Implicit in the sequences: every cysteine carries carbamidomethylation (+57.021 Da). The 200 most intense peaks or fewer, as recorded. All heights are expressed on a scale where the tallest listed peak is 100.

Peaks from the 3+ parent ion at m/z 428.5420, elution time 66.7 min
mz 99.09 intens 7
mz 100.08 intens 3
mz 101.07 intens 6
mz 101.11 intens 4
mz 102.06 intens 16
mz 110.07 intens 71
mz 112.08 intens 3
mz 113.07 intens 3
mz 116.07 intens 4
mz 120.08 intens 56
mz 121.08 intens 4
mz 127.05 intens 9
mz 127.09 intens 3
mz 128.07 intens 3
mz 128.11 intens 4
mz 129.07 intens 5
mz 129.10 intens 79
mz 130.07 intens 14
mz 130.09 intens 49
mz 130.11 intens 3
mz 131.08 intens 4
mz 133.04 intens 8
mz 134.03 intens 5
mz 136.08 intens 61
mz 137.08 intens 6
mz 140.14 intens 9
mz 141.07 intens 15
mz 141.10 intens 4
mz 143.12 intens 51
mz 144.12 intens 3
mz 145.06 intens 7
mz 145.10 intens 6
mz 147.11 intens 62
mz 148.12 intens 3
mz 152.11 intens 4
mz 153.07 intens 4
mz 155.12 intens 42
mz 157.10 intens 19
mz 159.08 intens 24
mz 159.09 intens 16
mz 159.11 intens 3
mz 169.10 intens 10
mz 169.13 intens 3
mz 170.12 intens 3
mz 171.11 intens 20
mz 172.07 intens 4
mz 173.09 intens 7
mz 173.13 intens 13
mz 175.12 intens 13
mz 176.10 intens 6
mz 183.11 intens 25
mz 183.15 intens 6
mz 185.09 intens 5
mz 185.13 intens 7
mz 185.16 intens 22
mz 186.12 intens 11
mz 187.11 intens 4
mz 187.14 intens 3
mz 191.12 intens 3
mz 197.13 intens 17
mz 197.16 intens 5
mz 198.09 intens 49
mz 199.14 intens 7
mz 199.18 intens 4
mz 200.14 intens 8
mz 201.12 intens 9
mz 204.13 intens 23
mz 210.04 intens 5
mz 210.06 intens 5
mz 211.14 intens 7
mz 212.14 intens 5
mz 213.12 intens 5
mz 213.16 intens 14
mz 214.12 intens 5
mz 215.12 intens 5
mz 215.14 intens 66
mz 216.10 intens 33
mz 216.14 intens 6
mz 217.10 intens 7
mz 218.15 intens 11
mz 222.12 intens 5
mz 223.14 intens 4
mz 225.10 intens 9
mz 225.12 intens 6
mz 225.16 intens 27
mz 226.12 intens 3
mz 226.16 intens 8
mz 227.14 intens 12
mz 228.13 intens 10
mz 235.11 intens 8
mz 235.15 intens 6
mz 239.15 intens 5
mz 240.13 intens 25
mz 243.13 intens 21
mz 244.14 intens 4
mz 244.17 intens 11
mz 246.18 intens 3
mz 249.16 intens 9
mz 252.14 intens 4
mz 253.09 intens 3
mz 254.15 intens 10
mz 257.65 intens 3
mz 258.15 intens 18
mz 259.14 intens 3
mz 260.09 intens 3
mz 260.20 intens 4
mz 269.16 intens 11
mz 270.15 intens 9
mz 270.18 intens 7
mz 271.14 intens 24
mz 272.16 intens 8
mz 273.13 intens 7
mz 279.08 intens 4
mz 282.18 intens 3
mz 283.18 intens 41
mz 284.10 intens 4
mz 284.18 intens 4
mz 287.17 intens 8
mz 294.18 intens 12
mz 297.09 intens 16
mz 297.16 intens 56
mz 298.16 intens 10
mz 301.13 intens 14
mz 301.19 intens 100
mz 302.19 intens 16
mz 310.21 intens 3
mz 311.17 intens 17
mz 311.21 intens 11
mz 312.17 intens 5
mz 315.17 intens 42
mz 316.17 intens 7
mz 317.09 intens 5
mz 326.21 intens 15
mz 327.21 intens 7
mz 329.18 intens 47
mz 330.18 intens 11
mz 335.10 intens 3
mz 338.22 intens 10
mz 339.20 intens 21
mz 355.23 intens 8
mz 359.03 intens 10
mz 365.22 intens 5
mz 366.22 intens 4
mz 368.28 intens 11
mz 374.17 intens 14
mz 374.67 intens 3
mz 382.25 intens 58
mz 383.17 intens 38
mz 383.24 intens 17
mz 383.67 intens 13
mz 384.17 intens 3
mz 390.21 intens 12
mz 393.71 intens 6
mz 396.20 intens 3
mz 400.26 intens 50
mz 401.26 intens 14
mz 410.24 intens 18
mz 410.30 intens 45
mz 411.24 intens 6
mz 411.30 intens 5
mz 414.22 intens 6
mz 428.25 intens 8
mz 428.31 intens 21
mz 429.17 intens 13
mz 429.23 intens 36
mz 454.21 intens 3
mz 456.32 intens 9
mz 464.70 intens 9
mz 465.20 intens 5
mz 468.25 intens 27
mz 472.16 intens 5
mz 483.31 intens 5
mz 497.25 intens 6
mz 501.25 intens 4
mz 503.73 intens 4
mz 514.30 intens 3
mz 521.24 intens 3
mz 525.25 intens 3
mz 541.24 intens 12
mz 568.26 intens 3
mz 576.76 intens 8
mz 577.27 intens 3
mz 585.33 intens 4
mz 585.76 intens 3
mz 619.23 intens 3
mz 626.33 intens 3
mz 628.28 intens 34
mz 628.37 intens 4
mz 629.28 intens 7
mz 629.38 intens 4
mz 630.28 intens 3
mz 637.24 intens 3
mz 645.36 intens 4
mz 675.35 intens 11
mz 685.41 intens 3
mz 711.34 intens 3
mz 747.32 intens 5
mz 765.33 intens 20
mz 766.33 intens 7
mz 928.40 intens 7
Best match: LELYHSSCFK
Confidence: near certain
Next best: none
Calculated mass: 1282.6016 Da
Share of listed intensity explained: 29%
Backbone bonds with an ion: 9 of 9
Identified fragments:
101.11 imm(K)
102.06 imm(E)
110.07 imm(H)
120.08 imm(F)
121.08 imm(F) iso1
129.10 y1-H2O
130.09 y1-NH3
130.11 y1-H2O iso1
133.04 imm(C(cam))
136.08 imm(Y)
137.08 imm(Y) iso1
147.11 y1
148.12 y1 iso1
215.14 a2
216.14 a2 iso1
225.12 b2-H2O
243.13 b2
244.14 b2 iso1
294.18 y2
317.09 internal SSC-H2O
335.10 internal SSC
374.17 y6-H2O^2
374.67 y6-H2O^2 iso1
383.17 y6^2
383.67 y6^2 iso1
414.22 internal LYH
454.21 y3
464.70 y7^2
472.16 internal HSSC
521.24 y8^2
541.24 y4
576.76 y9-H2O^2
585.76 y9^2
628.28 y5
629.28 y5 iso1
747.32 y6-H2O
765.33 y6
766.33 y6 iso1
928.40 y7

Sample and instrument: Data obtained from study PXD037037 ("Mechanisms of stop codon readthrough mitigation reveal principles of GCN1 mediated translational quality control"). Species in the dataset: Caenorhabditis elegans and Homo sapiens. Digested with trypsin. Spectra were recorded on Q Exactive HF using HCD fragmentation.